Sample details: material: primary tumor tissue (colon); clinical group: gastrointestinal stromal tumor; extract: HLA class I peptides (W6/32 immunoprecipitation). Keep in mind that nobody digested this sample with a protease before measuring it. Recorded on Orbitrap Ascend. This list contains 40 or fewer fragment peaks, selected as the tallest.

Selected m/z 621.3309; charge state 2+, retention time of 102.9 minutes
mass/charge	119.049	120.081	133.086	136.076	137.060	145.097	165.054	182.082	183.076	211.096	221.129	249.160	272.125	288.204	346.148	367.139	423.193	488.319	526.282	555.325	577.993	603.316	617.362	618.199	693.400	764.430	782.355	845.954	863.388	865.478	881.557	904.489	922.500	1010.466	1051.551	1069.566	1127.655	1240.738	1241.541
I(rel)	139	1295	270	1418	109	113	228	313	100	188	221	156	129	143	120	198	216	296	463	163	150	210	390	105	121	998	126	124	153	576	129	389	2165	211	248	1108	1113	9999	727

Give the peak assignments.
* 120.081 = immonium F
* 145.097 = a2
* 288.204 = y2
* 488.319 = y4
* 526.282 = y9-H2O++
* 617.362 = y5
* 764.430 = y6
* 865.478 = y7
* 904.489 = y8-H2O
* 922.500 = y8
* 1051.551 = y9-H2O
* 1069.566 = y9

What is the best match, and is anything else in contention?
ATFGTFESILR, high, 99%

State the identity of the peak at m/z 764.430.
The ion y6 gives the peak at m/z 764.430; it corresponds to the last 6 residues (FESILR), charge 1+.